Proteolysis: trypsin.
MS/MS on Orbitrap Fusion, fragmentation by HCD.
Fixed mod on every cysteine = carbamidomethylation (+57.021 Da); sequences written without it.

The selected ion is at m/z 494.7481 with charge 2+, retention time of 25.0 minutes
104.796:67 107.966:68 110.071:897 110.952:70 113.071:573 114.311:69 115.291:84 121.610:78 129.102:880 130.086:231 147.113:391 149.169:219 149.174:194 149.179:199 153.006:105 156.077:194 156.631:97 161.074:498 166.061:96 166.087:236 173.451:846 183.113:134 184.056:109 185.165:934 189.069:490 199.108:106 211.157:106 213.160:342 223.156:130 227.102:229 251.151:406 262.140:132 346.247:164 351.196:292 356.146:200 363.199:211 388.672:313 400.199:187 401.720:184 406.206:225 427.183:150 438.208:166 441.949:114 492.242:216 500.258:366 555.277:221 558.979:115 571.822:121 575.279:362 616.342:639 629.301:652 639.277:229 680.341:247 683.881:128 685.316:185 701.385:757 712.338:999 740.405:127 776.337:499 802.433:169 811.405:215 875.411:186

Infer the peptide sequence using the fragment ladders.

Precursor at m/z 494.7481 and 2+, hence neutral mass 987.482 Da.

y ladder, starting at 19.018 for water plus a proton, read from the C-terminus:
y1 156.077: +137.059 = H
y(n) 500.258: +344.181 = a gap, not read here
y(n) 629.301: +129.043 = E
y(n) 776.337: +147.036 = M(+15.99)
y(n) 875.411: +99.074 = V
Gap from the last y ion to MH+: 113.08 = L/I

So far the sequence reads LVM[+15.9949]E[344.181 Da]H, with masses in place of the unread parts. Each L may be isoleucine.

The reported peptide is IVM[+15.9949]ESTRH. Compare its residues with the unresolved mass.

Gap 344.181 -> STR (344.181)
The peptide's calculated mass is 987.481 Da.

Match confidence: secure, 99%
Peak identities: 712.338 y6-CH4SO, 185.165 a2, 110.071 imm H, 629.301 y5, 776.337 y6, 500.258 y4, 213.160 b2, 388.672 y6++, 406.206 y7-CH4SO++, 811.405 y7-CH4SO, 156.077 y1, 875.411 y7, 438.208 y7++